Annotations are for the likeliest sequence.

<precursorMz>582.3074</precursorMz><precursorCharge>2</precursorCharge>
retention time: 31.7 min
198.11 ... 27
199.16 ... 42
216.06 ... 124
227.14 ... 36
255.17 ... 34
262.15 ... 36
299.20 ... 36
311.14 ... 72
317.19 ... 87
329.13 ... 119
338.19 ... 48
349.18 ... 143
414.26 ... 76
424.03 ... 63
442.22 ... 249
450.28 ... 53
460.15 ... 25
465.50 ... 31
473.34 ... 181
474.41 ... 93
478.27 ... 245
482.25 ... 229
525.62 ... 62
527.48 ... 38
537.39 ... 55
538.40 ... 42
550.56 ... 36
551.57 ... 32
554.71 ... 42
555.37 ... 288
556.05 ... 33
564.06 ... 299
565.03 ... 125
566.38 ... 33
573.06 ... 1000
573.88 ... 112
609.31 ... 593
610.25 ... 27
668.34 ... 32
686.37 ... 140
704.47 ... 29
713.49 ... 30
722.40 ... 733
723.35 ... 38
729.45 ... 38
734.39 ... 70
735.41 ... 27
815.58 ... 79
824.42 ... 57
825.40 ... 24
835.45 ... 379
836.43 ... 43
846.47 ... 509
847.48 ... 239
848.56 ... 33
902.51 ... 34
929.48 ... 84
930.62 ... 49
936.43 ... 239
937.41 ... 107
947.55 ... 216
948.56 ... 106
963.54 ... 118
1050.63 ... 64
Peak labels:
262.15,y2
349.18,y3
478.27,y4
609.31,y5
722.40,y6
835.45,y7
963.54,y8
482.25,y8++
1050.63,y9
329.13,b3
442.22,b4
555.37,b5
686.37,b6
815.58,b7
902.51,b8
460.15,y4-H2O
473.34,y8-H2O++
311.14,b3-H2O
537.39,b5-H2O
668.34,b6-H2O
414.26,a4
573.06,precursor-H2O++
610.25,y5 isotope
723.35,y6 isotope
836.43,y7 isotope
Peptide: ISQIIMESSR (99%)
Modifications: none
Calculated monoisotopic mass: 1162.6016 Da
Error: -1.2 ppm
Backbone bonds with an ion: 8 of 9
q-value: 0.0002

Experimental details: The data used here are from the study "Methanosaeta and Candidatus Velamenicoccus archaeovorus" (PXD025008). Conditions of this sample: run type: fraction series; organism: Methanosaeta and Candidatus Velamenicoccus archaeovorus (enrichment culture); material: cells; medium: methanogenic medium with limonene as carbon source; extract: 10 000 S pellet (10kS cells); fraction: gel slice 02. Protein digestion was performed with trypsin. Fragment spectra were generated by CID and measured on LTQ Orbitrap Velos. The fragment scans are low resolution (about ±0.5 m/z).